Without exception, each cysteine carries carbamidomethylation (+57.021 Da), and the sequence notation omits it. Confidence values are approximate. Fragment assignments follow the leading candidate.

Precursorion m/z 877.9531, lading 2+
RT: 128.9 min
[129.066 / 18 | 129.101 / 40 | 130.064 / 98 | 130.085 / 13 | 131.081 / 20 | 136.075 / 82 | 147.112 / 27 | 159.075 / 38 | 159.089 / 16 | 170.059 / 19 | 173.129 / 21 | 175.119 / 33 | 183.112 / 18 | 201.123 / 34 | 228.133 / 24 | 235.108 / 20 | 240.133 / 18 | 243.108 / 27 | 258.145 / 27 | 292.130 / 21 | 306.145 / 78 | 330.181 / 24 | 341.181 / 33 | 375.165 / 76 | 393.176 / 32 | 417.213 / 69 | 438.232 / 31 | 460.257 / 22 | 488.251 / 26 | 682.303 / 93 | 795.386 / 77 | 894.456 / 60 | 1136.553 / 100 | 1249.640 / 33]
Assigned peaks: 129.101: y1-H2O | 130.085: y1-NH3 | 131.081: a2 | 136.075: imm Y | 147.112: y1 | 159.075: b2 | 173.129: SL-CO internal | 183.112: SL-H2O internal | 201.123: SL internal | 228.133: LN internal | 235.108: FS internal | 243.108: NQ internal | 258.145: y2-NH3 | 292.130: YQ internal | 306.145: b3 | 375.165: b4-H2O | 393.176: b4 | 438.232: y3 | 488.251: b5-H2O | 682.303: y5 | 795.386: y6 | 894.456: y7 | 1136.553: y9 | 1249.640: y10
Sequences that fit: {"SAFSLLNQVIDEYQK": "99%"}
Monoisotopic mass: 1753.8887 Da; Mass error: +1.7 ppm; Backbone bonds with an ion: 10 of 14; Precursor neutral mass: 1753.892 Da; Order taken from the database: S1-A2, N7-Q8, D11-E12, Y13-Q14

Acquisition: The sample was taken from Glycine max. Recorded for this sample: material: leaf; setting: growth chamber, vermiculite; time: 28 days after planting. Digestion: trypsin. MS instrument: Q Exactive HF.